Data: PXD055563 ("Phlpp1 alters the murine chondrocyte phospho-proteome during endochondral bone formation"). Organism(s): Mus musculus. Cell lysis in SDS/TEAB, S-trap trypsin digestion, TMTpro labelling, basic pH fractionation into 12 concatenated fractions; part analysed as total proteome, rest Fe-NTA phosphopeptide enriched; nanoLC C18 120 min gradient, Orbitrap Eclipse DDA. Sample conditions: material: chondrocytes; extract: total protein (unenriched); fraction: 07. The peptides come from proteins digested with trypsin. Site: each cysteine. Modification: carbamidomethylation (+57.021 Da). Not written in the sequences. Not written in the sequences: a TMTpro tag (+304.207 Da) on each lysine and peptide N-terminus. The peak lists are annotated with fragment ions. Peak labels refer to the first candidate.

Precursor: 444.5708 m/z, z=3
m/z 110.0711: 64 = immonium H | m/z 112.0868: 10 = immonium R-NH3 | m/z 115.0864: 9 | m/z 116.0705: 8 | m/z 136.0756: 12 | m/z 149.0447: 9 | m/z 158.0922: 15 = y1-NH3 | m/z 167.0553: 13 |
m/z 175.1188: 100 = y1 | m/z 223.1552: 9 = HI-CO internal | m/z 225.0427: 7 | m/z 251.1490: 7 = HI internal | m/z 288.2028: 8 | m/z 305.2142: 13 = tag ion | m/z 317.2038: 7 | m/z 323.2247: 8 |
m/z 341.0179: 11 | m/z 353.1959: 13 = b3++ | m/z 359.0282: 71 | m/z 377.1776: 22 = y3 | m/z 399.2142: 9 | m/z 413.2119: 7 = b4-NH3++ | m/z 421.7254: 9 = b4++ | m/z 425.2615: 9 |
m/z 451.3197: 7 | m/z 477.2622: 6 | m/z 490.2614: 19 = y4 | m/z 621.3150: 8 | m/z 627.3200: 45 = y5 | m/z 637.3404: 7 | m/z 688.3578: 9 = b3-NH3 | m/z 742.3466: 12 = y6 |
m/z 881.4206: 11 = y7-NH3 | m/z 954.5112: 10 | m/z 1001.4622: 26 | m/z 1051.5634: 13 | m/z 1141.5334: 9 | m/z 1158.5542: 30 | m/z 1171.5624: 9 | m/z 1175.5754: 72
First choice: ERDHISDR
Match probability: 0.99
Alternative assignments: none in contention
Modifications: only the fixed ones | Formula: C48[13C]7H91N17[15N]2O19 | Error: -0.6 ppm | Cleavages seen: 5 of 7 | Protein: Splicing regulatory glutamine/lysine-rich protein 1 (Srek1, Q8BZX4) | Location: 407-414 | Observed mass: 1330.691 Da